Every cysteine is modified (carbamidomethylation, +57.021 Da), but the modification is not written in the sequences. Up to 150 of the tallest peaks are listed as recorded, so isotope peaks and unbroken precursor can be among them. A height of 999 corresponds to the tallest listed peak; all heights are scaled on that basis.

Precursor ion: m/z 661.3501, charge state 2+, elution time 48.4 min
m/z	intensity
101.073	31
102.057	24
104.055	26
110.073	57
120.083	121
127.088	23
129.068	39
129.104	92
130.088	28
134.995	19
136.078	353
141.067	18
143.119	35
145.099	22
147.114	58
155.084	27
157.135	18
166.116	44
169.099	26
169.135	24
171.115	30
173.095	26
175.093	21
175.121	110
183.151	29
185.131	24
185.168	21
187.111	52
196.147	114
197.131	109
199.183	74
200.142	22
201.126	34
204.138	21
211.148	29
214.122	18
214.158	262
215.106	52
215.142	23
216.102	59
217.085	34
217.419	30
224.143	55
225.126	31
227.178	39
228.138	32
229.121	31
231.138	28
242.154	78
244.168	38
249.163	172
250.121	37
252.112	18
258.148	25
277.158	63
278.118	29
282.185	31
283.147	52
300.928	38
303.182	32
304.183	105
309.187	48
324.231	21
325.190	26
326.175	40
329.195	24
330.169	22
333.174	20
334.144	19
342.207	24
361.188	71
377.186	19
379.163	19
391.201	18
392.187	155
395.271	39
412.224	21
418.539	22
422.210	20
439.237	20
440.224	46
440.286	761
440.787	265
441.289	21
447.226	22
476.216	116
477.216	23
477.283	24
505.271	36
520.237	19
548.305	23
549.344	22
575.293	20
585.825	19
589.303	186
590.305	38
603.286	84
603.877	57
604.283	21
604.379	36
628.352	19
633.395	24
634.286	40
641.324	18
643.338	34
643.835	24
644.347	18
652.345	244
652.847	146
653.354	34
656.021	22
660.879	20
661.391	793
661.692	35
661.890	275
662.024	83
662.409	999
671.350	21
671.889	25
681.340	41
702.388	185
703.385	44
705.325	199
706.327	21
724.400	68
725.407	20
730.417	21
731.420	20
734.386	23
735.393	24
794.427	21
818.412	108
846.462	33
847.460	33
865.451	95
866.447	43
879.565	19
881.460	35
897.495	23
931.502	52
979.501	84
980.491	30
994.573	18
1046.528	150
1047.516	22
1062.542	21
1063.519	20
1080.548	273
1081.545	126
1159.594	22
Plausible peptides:
#1 QITNYLLDRAD	secure
PTMs: none; Elemental formula: C57H92N16O20; Explained intensity: 27%; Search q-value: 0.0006; Order not shown by the fragments: Q1-I2, R9-D11
Annotation:
a1: 101.07
imm Y: 136.08
a2: 214.16
b2-H2O: 224.14
b2-NH3: 225.13
b2: 242.15
b3-H2O: 325.19
b3-NH3: 326.18
LLD internal: 342.21
y3: 361.19
b4-H2O: 439.24
b4-NH3: 440.22
y4: 476.22
y4 13C: 477.22
b10-H2O 2+: 585.83
y5: 589.30
y5 13C: 590.31
b5-NH3: 603.29
p-H2O 2+: 652.35
p-H2O 2+ 13C: 652.85
p-H2O 2+ 13C2: 653.35
y6: 702.39
y6 13C: 703.39
y7: 865.45
y7 13C: 866.45
y8: 979.50
y9-H2O: 1062.54
y9-NH3: 1063.52
y9: 1080.55
y9 13C: 1081.55
Probable co-eluting peptide: YLDLIANEESR (2+), giving y1 175.12, b2 277.16, y3 391.20, b3 392.19, b4 505.27, y5 634.29, y6 705.33, y7 818.41, y8 931.50, y9 1046.53

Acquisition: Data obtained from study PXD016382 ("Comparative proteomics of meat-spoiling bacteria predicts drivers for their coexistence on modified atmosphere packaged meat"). Experimental condition: material: bacterial cells; medium: meat simulation medium; time: exponential growth phase. Peptides were produced with trypsin as the protease. Fragmentation by HCD; spectra measured on Q Exactive HF-X.